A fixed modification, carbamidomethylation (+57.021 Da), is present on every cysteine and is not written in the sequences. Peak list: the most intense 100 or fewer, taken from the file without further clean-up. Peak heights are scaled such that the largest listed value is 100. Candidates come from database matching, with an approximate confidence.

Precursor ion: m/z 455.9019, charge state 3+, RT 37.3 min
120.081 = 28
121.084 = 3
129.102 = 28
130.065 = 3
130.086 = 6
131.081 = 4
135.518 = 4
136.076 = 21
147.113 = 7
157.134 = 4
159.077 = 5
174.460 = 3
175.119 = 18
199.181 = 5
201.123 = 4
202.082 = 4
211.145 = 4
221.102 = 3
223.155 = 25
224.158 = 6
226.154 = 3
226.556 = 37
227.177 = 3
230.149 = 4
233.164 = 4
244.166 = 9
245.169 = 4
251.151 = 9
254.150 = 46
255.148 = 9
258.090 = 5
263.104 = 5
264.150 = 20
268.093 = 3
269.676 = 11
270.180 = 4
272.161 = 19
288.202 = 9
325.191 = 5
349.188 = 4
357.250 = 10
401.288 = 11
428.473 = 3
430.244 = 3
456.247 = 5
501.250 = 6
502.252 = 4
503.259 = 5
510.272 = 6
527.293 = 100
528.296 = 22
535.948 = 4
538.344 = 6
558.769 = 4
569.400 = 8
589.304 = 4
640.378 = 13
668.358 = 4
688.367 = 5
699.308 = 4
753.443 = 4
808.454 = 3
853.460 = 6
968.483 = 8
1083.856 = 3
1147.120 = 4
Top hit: HIFDADEHIIR (0.99)
Modified residues: none; Elemental formula: C61H92N18O18; Calculated monoisotopic mass: 1364.6837 Da; Precursor mass error: +0.1 ppm; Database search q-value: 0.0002; Protein: ER membrane protein complex subunit 1 (FOMPIDRAFT_1163474, S8E5L5); Residues: 80-90; Precursor neutral mass: 1364.684 Da
Assigned peaks:
120.081,imm(F)
223.155,a2
175.119,y1
401.288,y3
269.676,y4++
251.151,b2
288.202,y2
968.483,y8
853.460,y7
538.344,y4
224.158,a2 isotope
325.191,y5-H2O++
270.180,y4++ isotope
699.308,b6
121.084,imm(F) isotope

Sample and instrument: Origin (species): Fomitopsis pinicola. Protease for the digest: trypsin. MS used: Orbitrap Exploris 480.